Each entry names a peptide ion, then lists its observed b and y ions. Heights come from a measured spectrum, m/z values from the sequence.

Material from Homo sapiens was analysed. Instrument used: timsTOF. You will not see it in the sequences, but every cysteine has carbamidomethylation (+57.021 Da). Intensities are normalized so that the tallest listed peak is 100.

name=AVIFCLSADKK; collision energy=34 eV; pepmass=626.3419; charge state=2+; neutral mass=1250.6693
M/Z, int, annotation
275.21, 24, y2
284.20, 9, b3
390.23, 17, y3
431.27, 16, b4
461.27, 24, y4
548.30, 28, y5
591.30, 15, b5
661.39, 60, y6
704.38, 17, b6
791.41, 9, b7
821.42, 71, y7
862.45, 18, b8
968.49, 100, y8
977.48, 8, b9
1081.57, 42, y9
1105.57, 8, b10
1180.64, 8, y10

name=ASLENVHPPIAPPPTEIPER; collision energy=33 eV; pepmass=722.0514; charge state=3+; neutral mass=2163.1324
M/Z, int, annotation
272.16, 16, b3
376.19, 9, b7^2+
401.20, 19, b4
421.22, 33, y7^2+
424.72, 20, b8^2+
469.75, 37, y8^2+
518.28, 100, y9^2+
529.79, 11, b10^2+
553.80, 32, y10^2+
565.30, 13, b11^2+
613.83, 14, b12^2+
614.31, 3, b6
643.34, 15, y5
662.36, 14, b13^2+
707.39, 26, y13^2+
744.39, 19, y6
751.37, 9, b7
761.41, 12, b15^2+
775.92, 26, y14^2+
841.44, 17, y7
848.43, 11, b8
882.47, 12, b17^2+
882.48, 6, y16^2+
938.49, 14, y8
947.00, 6, y17^2+
1003.54, 16, y18^2+
1035.55, 16, y9
1058.56, 12, b10
1106.58, 8, y10
1129.60, 16, b11

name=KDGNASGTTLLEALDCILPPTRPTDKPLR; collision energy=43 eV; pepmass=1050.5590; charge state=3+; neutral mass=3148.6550
M/Z, int, annotation
385.26, 70, y3
486.23, 38, b5
513.35, 100, y4
573.26, 67, b6
630.28, 49, b7
731.33, 46, b8
826.48, 38, y7
832.47, 92, y14^2+
945.46, 33, b10
982.04, 96, y17^2+
1058.55, 38, b11
1103.11, 47, y19^2+
1210.17, 53, y21^2+
1319.16, 35, b25^2+
1332.72, 33, y24^2+

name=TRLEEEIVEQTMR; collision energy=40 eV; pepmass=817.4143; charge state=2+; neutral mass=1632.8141
M/Z, int, annotation
500.28, 67, b4
535.27, 100, y4
758.37, 39, b6
763.38, 38, y6
970.52, 51, b8
1005.50, 61, y8
1227.62, 61, b10
1263.59, 37, y10